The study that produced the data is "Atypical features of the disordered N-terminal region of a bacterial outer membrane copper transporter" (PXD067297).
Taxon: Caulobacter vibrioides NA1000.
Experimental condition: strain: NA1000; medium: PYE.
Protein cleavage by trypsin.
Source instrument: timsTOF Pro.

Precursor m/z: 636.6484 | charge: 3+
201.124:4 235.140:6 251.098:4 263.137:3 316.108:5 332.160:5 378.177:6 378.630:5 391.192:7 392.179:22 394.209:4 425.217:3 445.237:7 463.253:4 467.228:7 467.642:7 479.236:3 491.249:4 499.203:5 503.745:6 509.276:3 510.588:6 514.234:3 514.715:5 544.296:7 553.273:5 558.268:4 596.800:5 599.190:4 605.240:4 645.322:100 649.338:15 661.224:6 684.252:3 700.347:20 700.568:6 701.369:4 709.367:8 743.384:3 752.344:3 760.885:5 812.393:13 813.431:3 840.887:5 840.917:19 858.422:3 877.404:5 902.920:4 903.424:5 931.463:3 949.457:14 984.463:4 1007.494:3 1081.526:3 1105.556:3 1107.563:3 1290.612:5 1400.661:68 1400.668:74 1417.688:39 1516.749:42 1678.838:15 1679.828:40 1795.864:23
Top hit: LDYVQPSVGHYGVFNGR
Estimated probability: 99%
Elemental formula: C87H126N24O25
Precursor mass error: -4.8 ppm
Backbone bonds with an ion: 10 of 16
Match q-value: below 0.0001
Protein match: Poly(3-hydroxyalkanoate) depolymerase (CCNA_00250, A0A0H3C4T8)
Location: 379-395
Species: Caulobacter vibrioides
Neutral mass: 1906.923 Da
Stretches of unproven order: L1-D2, G12-R17
What each peak is:
201.124 4 a2
235.140 6 unknown
251.098 4 unknown
263.137 3 internal-YV
316.108 5 unknown
332.160 5 unknown
378.177 6 unknown
378.630 5 unknown
391.192 7 unknown
392.179 22 b3
394.209 4 unknown
425.217 3 unknown
445.237 7 unknown
463.253 4 a4
467.228 7 internal-YGVF
467.642 7 unknown
479.236 3 unknown
491.249 4 b4
499.203 5 unknown
503.745 6 y9 2+
509.276 3 unknown
510.588 6 unknown
514.234 3 unknown
514.715 5 unknown
544.296 7 unknown
553.273 5 y10 2+
558.268 4 unknown
596.800 5 y11 2+
599.190 4 unknown
605.240 4 unknown
645.322 100 y12 2+
649.338 15 y6
661.224 6 unknown
684.252 3 unknown
700.347 20 y13-H2O 2+
700.568 6 unknown
701.369 4 unknown
709.367 8 unknown
743.384 3 unknown
752.344 3 unknown
760.885 5 unknown
812.393 13 y7
813.431 3 unknown
840.887 5 unknown
840.917 19 unknown
858.422 3 b16-H2O 2+
877.404 5 unknown
902.920 4 unknown
903.424 5 unknown
931.463 3 unknown
949.457 14 y8
984.463 4 unknown
1007.494 3 unknown
1081.526 3 unknown
1105.556 3 y10
1107.563 3 unknown
1290.612 5 unknown
1400.661 68 unknown
1400.668 74 y13-NH3
1417.688 39 y13
1516.749 42 y14
1678.838 15 unknown
1679.828 40 y15
1795.864 23 unknown